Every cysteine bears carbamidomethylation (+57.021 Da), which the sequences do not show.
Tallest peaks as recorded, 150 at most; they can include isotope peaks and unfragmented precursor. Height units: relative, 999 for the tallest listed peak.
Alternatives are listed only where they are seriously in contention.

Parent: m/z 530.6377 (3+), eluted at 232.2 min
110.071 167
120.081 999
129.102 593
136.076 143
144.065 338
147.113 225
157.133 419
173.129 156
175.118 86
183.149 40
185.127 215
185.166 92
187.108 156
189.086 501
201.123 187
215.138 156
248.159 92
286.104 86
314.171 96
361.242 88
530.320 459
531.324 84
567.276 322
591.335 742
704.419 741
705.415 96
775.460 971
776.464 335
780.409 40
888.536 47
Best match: DTSLVSVIAITELTK
Probability correct: 99%
Mods: none; Calculated mass: 1588.8924 Da; Intensity explained: 66%; Backbone bonds with an ion: 7 of 14; Protein match: Putative glutamine transport system permease protein GlnP (PP_5023, Q88D06); Protein positions: 261-275; Stretches of unproven order: D1-V7, T11-E12
Annotated peaks: 129.102 y1-H2O, 147.113 y1, 157.133 internal-IA-CO, 173.129 internal-SL-CO, 185.127 internal-IA, 187.108 internal-VS, 189.086 a2, 201.123 internal-SL, 215.138 internal-IT, 248.159 y2, 286.104 b3-H2O, 361.242 y3, 591.335 y5, 704.419 y6, 775.460 y7, 776.464 y7 isotope, 888.536 y8

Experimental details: The sample is from Pseudomonas putida KT2440. Conditions of this sample: strain: PaW85 (KT2440 isogenic); material: whole cells; genotype: wild type; medium: M9 glucose + casamino acids; time: mid-log phase. Digestion of the proteins employed trypsin. Spectra from LTQ Orbitrap XL.